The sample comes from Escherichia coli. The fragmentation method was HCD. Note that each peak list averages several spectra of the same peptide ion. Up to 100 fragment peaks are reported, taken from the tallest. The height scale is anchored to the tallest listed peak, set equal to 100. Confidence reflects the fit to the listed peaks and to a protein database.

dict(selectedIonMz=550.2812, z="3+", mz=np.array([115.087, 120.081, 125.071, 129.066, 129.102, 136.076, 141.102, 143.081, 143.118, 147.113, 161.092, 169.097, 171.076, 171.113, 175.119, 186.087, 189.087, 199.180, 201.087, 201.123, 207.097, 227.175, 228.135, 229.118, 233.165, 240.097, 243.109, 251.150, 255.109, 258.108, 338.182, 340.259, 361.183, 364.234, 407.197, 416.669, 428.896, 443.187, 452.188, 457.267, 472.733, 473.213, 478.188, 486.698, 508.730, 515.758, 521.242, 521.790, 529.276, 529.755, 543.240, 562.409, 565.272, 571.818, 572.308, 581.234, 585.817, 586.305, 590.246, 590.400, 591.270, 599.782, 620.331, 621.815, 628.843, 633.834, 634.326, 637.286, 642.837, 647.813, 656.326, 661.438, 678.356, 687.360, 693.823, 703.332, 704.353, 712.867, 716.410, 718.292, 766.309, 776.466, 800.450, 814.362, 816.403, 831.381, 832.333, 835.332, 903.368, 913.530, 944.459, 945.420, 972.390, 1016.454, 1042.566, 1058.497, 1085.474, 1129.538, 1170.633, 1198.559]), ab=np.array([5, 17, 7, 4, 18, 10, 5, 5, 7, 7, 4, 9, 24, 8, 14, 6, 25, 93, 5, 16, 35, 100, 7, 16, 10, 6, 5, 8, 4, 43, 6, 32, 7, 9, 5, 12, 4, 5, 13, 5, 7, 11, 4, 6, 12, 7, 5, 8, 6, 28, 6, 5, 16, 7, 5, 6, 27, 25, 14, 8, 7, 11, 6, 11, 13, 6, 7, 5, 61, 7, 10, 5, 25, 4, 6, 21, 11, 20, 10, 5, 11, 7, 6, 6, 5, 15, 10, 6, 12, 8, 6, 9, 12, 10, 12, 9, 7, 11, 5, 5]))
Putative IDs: {"ILILHADHEQNASTS": "near certain, 99%"}
Modified residues: none
Chemical formula: C70H113N21O25
Theoretical neutral mass: 1647.8216 Da
Bonds covered: 11 of 14
Protein: Citrate synthase (gltA, P0ABH7)
Protein positions: 223-237
Taxon: Escherichia coli
Order not shown by the fragments: L4-H5, T14-S15
Ion assignments:
int. NA	186.087
y2-H2O	189.087
a2	199.180
y2	207.097
b2	227.175
int. EQ-H2O	240.097
int. QN	243.109
int. LH	251.150
int. EQ	258.108
b3	340.259
int. ILH	364.234
int. EQNA	443.187
b8²⁺	457.267
b9²⁺	521.790
a5	562.409
b10²⁺	585.817
y6-NH3	590.246
b5	590.400
b11-H2O²⁺	633.834
b11-NH3²⁺	634.326
b11²⁺	642.837
b6	661.438
b12²⁺	678.356
b13-H2O²⁺	712.867
y7-H2O	718.292
b7	776.466
b8	913.530
b9	1042.566
b10	1170.633